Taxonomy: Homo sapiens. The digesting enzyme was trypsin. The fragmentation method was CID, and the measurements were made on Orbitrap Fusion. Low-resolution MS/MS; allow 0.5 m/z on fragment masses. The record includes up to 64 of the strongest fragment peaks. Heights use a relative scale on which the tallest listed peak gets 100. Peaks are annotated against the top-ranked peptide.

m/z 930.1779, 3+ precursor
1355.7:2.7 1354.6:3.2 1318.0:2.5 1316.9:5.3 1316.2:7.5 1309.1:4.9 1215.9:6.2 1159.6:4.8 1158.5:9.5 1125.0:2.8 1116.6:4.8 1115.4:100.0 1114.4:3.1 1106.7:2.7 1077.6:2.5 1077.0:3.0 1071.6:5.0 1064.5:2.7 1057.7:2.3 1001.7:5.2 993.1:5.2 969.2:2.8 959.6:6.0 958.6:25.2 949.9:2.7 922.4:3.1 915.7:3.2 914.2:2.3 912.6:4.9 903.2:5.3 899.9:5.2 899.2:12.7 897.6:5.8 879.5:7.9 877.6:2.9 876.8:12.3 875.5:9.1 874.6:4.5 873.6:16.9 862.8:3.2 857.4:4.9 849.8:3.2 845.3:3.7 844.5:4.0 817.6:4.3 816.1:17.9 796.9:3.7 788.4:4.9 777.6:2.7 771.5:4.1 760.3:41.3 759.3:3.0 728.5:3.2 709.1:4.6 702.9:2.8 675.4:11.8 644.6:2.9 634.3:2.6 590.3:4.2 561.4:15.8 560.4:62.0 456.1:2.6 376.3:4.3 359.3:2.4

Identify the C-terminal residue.
That is lysine (K).

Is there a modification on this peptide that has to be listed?
Yes, report a TMT 6/10/11-plex tag on the N-terminus, a TMT 6/10/11-plex tag on K14 and a TMT 6/10/11-plex tag on K20.

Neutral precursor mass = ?
Evaluating 3 × (m/z − 1.00728) gives 2787.512 Da.

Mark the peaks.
{"y1": 376.3, "y3": 560.4, "y3 13C": 561.4, "y4 or b4": 675.4, "b5": 788.4, "y11²⁺": 816.1, "b6-H2O": 857.4, "y6 or y12²⁺": 873.6, "b6": 875.5, "b14²⁺": 958.6, "b17²⁺": 1115.4, "b9": 1158.5, "b9 13C": 1159.6}

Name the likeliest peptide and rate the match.
- [TMT6plex]-ESTQLSPADLTEGK[TMT6plex]PTDPSK[TMT6plex]	99%